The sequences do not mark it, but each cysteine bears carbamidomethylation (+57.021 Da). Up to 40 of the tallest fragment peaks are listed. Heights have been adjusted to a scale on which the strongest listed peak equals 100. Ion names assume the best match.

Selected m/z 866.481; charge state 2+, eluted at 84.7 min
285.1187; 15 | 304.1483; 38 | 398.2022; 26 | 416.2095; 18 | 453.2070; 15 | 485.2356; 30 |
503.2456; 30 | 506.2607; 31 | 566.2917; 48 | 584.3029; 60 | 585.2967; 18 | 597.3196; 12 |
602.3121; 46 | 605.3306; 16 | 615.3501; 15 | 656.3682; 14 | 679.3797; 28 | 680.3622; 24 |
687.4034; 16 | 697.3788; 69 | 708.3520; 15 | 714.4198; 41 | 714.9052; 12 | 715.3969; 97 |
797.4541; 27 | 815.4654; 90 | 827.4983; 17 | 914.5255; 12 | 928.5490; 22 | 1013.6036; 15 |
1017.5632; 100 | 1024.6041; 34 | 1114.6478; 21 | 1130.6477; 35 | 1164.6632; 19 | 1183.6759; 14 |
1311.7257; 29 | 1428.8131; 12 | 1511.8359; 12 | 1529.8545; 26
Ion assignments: y3 +TPS 304.15 | y7 708.35 | y10 +PIV 1017.56 | y11 +L 1130.65 | b4 416.21 | b5 +S 503.25 | b6 +V 602.31 | b7 +L 715.40 | b10 +PIV 1024.60 | b14 1428.81 | b15 +T 1529.85 | b3-H2O 285.12 | b4-H2O 398.20 | b5-H2O 485.24 | b6-H2O 584.30 | b6-NH3 585.30 | b7-H2O 697.38 | b12-H2O 1164.66 | b13-H2O 1311.73 | b15-H2O 1511.84 | a7 687.40 | int(PIVGTF) 615.35
Interpretation: NTSLSVLPIVGTFVTPS
Confidence in the match: 0.90
Not ruled out: none
Elemental formula: C79H130N18O25 | Monoisotopic mass: 1730.9455 Da | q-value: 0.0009 | Protein: Uncharacterized protein (Fjoh_3442, A5FEB7) | Protein positions: 48-64 | Neutral mass: 1730.947 Da | Specificity: one end was not made by the enzyme

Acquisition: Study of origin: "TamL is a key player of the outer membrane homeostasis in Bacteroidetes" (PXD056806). Species sampled: Flavobacterium johnsoniae. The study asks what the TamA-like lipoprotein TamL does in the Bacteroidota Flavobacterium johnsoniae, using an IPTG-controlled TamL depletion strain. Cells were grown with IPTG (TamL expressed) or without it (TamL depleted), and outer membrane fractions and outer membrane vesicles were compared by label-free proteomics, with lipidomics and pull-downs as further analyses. Conditions of this sample: medium: CYE medium. Protein cleavage by trypsin. Analysis was carried out on timsTOF Pro.